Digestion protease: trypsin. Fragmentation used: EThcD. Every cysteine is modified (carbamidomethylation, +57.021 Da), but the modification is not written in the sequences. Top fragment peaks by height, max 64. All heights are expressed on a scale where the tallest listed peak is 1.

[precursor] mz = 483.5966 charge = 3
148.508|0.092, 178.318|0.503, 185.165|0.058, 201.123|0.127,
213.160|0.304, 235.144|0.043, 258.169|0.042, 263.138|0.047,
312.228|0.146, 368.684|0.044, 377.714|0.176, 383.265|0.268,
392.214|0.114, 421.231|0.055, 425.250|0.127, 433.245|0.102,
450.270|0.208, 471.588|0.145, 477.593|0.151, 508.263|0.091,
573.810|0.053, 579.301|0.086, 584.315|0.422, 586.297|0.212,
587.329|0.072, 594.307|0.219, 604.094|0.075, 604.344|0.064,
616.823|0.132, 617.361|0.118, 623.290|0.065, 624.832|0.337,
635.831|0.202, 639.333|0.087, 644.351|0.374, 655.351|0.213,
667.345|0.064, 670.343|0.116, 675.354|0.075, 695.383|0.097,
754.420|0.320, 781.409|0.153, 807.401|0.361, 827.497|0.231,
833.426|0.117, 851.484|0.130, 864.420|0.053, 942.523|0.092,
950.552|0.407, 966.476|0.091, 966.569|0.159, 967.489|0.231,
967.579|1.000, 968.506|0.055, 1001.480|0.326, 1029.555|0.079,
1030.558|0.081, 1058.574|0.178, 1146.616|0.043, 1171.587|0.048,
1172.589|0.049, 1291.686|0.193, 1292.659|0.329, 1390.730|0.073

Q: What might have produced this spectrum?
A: VTSSKPLPDSYVR
Match confidence: 99%

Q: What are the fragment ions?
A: [(201.123, "b2"), (258.169, "z2"), (368.684, "y6++"), (392.214, "c4"), (421.231, "z3"), (477.593, "p-H2O+++"), (508.263, "z4"), (616.823, "z11++"), (617.361, "c6"), (623.290, "z5"), (624.832, "y11++"), (667.345, "z12++"), (675.354, "y12++"), (827.497, "c8"), (833.426, "z7"), (942.523, "c9"), (1029.555, "c10"), (1030.558, "c10 M+1"), (1058.574, "z9"), (1146.616, "z10+H"), (1291.686, "c12")]
Probably co-isolated: VLVAPPQSR/2 at m/z 483.79, with b2 213.160, b3 312.228, b4 383.265, y5 584.315, y6 655.351, y7 754.420